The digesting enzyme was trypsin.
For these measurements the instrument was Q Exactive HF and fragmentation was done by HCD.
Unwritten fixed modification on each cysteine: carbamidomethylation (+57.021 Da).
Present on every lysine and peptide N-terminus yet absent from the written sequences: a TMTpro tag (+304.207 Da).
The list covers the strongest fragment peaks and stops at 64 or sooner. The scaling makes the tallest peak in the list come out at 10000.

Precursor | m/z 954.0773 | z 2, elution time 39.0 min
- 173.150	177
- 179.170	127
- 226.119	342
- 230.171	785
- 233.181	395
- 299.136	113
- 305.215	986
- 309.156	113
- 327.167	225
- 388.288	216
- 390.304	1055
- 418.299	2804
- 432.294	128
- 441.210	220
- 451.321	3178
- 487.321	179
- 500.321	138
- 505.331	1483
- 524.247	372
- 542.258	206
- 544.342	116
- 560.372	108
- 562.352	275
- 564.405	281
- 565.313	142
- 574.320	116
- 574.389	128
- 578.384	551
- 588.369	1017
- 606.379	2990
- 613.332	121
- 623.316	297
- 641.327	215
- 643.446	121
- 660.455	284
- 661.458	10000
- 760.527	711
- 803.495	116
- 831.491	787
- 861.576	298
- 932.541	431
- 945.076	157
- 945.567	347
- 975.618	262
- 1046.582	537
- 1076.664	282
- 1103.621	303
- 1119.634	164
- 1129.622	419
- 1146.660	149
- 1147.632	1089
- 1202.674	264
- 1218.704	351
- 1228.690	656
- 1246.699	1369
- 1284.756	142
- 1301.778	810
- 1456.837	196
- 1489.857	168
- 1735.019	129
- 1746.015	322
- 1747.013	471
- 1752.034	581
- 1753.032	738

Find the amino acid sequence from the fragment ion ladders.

With m/z 954.0773 and charge 2+, the precursor has a neutral mass of 1906.140 Da.

The y ladder begins at 19.018 (water plus a proton) and is read from the C-terminus:
y1 451.321: +432.303 = K(+304.21)
y2 564.405: +113.084 = L/I
y3 661.458: +97.053 = P
y4 760.527: +99.069 = V
y5 861.576: +101.049 = T
y6 975.618: +114.042 = N
y7 1076.664: +101.046 = T
y9 1301.778: +225.114 = a gap that fits P + Q (order open)
y11 1489.857: +188.079 = a gap that fits G + M, or S + T (order open)
Gap between the last y ion and the whole peptide (MH+): 417.29 = L/I with the terminal +304.21

Start at 1.007 (a proton) and follow the b series from the N-terminus:
b1 418.299: +417.292 = L/I with the terminal +304.21
b2 505.331: +87.032 = S
b3 606.379: +101.048 = T
b5 831.491: +225.112 = a gap that fits P + Q (order open)
b6 932.541: +101.050 = T
b7 1046.582: +114.041 = N
b8 1147.632: +101.050 = T
b9 1246.699: +99.067 = V
b11 1456.837: +210.138 = a gap that fits L/I + P (order open)
MH+ less water exceeds the last b ion by 432.30, corresponding to K(+304.21)

Putting the steps together: LST[gap 225.112]TNTVPLK. This is not a full sequence. L stands for leucine or isoleucine, which have the same mass.

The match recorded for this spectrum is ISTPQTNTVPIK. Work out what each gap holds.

The gap of 225.112 is PQ, calculated 225.111.
Whole peptide: calculated 1906.138 Da, measured 1906.140.

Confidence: 99%
Assigned peaks: 226.119 [internal PQ] | 305.215 [cleaved tag] | 309.156 [internal TPQ-H2O] | 327.167 [internal TPQ] | 390.304 [a(1)] | 418.299 [b(1)] | 441.210 [internal PQTN] | 451.321 [y(1)] | 487.321 [b(2)-H2O] | 505.331 [b(2)] | 542.258 [internal PQTNT] | 564.405 [y(2)] | 578.384 [a(3)] | 588.369 [b(3)-H2O] | 606.379 [b(3)] | 641.327 [internal PQTNTV] | 643.446 [y(3)-H2O] | 661.458 [y(3)] | 760.527 [y(4)] | 803.495 [a(5)] | 831.491 [b(5)] | 861.576 [y(5)] | 932.541 [b(6)] | 945.076 [precursor-H2O++] | 945.567 [precursor-NH3++] | 975.618 [y(6)] | 1046.582 [b(7)] | 1076.664 [y(7)] | 1119.634 [a(8)] | 1129.622 [b(8)-H2O] | 1147.632 [b(8)] | 1218.704 [a(9)] | 1228.690 [b(9)-H2O] | 1246.699 [b(9)] | 1284.756 [y(9)-NH3] | 1301.778 [y(9)] | 1456.837 [b(11)] | 1489.857 [y(11)]